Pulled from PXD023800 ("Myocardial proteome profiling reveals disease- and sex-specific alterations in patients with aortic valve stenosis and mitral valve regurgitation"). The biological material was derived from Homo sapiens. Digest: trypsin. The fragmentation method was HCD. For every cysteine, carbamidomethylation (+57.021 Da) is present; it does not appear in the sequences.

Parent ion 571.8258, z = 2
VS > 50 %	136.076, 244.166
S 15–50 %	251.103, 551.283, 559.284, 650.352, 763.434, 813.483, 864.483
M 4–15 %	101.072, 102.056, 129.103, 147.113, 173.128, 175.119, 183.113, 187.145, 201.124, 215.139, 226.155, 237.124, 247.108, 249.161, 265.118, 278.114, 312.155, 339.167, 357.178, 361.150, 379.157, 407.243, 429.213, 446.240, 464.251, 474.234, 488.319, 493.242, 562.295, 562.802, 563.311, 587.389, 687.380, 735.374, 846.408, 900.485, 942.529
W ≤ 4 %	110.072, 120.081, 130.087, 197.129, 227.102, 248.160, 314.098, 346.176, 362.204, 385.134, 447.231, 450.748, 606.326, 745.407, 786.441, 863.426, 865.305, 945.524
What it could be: {"VTEPEVTIVR": "90%"}
Molecular formula: C50H87N13O17
Theoretical neutral mass: 1141.6343 Da
Bonds covered: 5 of 9
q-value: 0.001
Protein match: Obscurin (OBSCN, Q5VST9)
Neutral mass: 1141.637 Da
Order taken from the database: V1-T2, P4-E5, T7-V9
Annotated peaks: 813.483 is y7 | 183.113 is b2-H2O | 407.243 is y7²⁺ | 488.319 is y4 | 201.124 is b2 | 942.529 is y8 | 175.119 is y1 | 563.311 is p-NH3²⁺ | 312.155 is b3-H2O | 102.056 is E immonium | 587.389 is y5 | 173.128 is a2
Likely co-fragmented peptide: GGYTLVSGYPK (2+, m/z 571.30): 147.113 is y1 | 244.166 is y2 | 278.114 is b3 | 464.251 is y4 | 551.283 is y5 | 650.352 is y6 | 763.434 is y7 | 864.483 is y8